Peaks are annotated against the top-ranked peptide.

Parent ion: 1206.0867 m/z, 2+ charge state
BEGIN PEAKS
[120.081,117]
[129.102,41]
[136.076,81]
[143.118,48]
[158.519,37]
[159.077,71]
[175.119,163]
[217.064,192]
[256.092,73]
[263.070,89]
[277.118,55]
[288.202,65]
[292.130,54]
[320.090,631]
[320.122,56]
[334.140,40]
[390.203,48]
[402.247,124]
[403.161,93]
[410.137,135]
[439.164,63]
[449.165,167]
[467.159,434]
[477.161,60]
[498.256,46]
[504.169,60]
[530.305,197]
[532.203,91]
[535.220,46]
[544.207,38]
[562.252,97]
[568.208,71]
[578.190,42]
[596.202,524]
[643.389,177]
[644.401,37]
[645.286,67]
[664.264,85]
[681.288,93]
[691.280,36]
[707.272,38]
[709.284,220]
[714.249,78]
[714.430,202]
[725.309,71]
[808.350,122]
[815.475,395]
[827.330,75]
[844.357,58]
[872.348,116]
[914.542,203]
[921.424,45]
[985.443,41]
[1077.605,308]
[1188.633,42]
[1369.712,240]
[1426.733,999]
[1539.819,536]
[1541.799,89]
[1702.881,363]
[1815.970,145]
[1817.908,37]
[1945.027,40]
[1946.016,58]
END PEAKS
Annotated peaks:
175.12	y1 +R
288.20	y2 +L
402.25	y3 +N
530.31	y4 +Q
643.39	y5 +L
714.43	y6 +A
815.48	y7 +T
914.54	y8 +V
1077.61	y9 +Y
1369.71	y11 +YE
1426.73	y12 +G
1539.82	y13 +L
1702.88	y14 +Y
1815.97	y15 +L
320.09	b2 +(+57.02)-M(+15.99)D
467.16	b3 +F
596.20	b4 +E
709.28	b5 +L
872.35	b6 +Y
985.44	b7 +L
1188.63	y10-H2O
256.09	b2-CH4SO
403.16	b3-CH4SO
532.20	b4-CH4SO
578.19	b4-H2O
645.29	b5-CH4SO
691.28	b5-H2O
808.35	b6-CH4SO
439.16	a3
568.21	a4
681.29	a5
844.36	a6
277.12	int. FE
390.20	int. FEL
120.08	immonium F
136.08	immonium Y
Peptide: (+57.02)-M(+15.99)DFELYLGYEYVTALQNLR [40%] or M(+15.99)D(+57.02)FELYLGYEYVTALQNLR [30%] or another sequence or form [30%]

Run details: The specimen is from Megalocytivirus sp. Experimental condition: strain: FD201807; material: supernatant of virus-infected cells; genome: OQ475017. Protein cleavage by trypsin. Instrument: Q Exactive HF, HCD.